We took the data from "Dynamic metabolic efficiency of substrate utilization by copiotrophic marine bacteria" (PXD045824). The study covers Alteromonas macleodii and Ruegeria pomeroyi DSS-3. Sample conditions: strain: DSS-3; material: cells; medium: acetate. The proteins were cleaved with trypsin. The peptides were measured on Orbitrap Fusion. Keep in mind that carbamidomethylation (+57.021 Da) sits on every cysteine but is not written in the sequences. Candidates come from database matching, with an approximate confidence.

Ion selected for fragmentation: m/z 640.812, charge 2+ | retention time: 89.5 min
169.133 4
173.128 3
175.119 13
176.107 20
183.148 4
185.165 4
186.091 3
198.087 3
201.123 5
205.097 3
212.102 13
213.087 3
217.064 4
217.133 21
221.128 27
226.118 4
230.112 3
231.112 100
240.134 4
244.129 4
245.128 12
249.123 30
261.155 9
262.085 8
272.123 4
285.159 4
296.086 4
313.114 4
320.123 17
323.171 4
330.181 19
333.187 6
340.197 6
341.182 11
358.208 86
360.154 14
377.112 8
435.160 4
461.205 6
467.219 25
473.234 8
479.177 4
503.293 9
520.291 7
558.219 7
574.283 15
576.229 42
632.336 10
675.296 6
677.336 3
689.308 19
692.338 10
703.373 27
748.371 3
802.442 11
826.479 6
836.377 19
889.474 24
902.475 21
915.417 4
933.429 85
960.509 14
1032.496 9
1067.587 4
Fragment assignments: b2-H2O+ = 231.112; y3+ = 358.208; y8+ = 933.429; PFDTD internal = 576.229; b2+ = 249.123; a2+ = 221.128; y8++ = 467.219; PF-CO internal = 217.133; y6+ = 689.308; b3-H2O+ = 330.181; y7+ = 836.377; y5+ = 574.283; PFD internal = 360.154; PN internal = 212.102; PF internal = 245.128; y3-NH3+ = 341.182; y2+ = 261.155; y9+ = 1032.496; y4+ = 473.234; y3-H2O+ = 340.197; PFDT internal = 461.205; TV internal = 201.123; FDTD internal = 479.177; y2-NH3+ = 244.129; y8-H2O+ = 915.417; DP internal = 213.087; TV-CO internal = 173.128
Best hit: FTVPFDTDPNK, probability 0.99
Mods: none
Elemental formula: C59H85N13O19
Calculated mass: 1279.6085 Da
Cleavages seen: 8 of 10
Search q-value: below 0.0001
Organism: Ruegeria pomeroyi
Order not fixed by the main ion series: F1-T2, N10-K11
Looks chimeric with: M(ox)NDPIGDMLTR, charge 2, m/z 639.79; its peaks: y1+ = 175.119; b2+ = 262.085; b3+ = 377.112; y4+ = 520.291; y6+ = 692.338; y8+ = 902.475